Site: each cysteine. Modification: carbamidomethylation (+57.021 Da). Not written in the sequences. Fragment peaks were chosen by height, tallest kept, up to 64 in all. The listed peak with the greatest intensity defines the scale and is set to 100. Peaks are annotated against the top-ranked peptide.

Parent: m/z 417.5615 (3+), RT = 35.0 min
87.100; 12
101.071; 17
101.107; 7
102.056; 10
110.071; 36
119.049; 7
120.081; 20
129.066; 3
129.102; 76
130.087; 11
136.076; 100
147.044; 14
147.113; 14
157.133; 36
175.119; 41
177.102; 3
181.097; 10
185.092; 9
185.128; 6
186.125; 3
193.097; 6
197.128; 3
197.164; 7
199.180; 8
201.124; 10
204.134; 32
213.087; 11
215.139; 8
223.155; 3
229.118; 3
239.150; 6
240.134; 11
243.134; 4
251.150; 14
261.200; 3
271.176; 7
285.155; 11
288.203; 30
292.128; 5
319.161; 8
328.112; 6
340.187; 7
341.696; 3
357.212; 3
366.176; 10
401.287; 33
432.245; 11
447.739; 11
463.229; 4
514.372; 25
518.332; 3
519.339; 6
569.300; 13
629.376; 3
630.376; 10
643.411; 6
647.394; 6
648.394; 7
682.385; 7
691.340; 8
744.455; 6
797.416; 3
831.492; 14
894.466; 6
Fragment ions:
101.107,a1+
110.071,immonium H
129.102,y1-H2O+
130.087,y1-NH3+
147.113,y1+
186.125,y2-H2O+
204.134,y2+
285.155,b5++
319.161,y3+
328.112,int DPD
340.187,b3-NH3+
341.696,b6++
357.212,b3+
366.176,int DLH
432.245,y4+
447.739,y8++
463.229,int PDLH
569.300,b5+
682.385,b6+
691.340,int PDLHLD
797.416,y7+
894.466,y8+
Sequence: KLDPDLHLDGK [0.99]
Error: -3.2 ppm
Precursor neutral mass: 1249.663 Da
Residues the ladder does not order: K1-D3

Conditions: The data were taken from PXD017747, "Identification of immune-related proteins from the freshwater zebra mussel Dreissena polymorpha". Source species: Dreissena polymorpha. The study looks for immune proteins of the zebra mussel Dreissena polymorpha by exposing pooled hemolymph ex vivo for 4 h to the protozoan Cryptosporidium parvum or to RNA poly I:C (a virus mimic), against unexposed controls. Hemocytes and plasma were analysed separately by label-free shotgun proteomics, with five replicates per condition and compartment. Protease used: trypsin. The measurements were made on Q Exactive HF.